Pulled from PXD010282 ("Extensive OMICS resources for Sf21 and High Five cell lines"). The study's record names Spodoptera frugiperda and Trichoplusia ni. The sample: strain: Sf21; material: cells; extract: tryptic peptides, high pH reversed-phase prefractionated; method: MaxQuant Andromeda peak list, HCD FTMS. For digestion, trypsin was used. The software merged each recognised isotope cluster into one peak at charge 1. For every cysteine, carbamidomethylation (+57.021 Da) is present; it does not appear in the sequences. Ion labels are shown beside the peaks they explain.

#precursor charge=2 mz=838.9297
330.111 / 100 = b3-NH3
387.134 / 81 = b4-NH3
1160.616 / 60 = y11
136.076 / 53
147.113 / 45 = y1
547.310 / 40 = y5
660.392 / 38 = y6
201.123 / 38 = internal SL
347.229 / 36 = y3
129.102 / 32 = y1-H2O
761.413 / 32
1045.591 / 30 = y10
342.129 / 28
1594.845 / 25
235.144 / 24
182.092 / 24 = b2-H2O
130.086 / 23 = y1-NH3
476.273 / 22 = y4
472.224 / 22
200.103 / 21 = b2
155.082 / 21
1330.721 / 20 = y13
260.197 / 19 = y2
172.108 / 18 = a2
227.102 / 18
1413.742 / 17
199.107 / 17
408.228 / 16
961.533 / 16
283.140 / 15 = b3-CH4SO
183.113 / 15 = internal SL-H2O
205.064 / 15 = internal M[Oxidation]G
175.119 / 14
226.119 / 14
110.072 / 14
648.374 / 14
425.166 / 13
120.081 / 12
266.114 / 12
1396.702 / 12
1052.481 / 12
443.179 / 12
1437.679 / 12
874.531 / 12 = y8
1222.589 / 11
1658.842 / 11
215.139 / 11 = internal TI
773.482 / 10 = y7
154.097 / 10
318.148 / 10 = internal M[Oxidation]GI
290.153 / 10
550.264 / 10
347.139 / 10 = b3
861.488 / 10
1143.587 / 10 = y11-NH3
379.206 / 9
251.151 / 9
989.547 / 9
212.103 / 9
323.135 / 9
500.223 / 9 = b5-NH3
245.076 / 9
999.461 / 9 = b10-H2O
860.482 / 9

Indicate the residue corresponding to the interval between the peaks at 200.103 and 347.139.
With a residue mass of 147.035, methionine (M) with oxidation matches the gap of 147.036.

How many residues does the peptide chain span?
Residues: 16.

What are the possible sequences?
QAM[Oxidation]GIDGNTILAESLK (confidence 99%)

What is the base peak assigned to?
The ion at m/z 330.111 is b3-NH3, corresponding to the first 3 residues (QAM), charge 1+ after loss of ammonia.

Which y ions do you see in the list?
y1, y2, y3, y4, y5, y6, y7, y8, y10, y11 and y13.

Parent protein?
2-hydroxyacyl-CoA lyase (LOC118271809, A0A9R0ELX8, Spodoptera frugiperda), residues 23 to 38; the same sequence is also encoded elsewhere (other genes: 2).

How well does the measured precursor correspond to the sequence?
Using the theoretical m/z of 838.9298, one obtains an error of -0.1 ppm.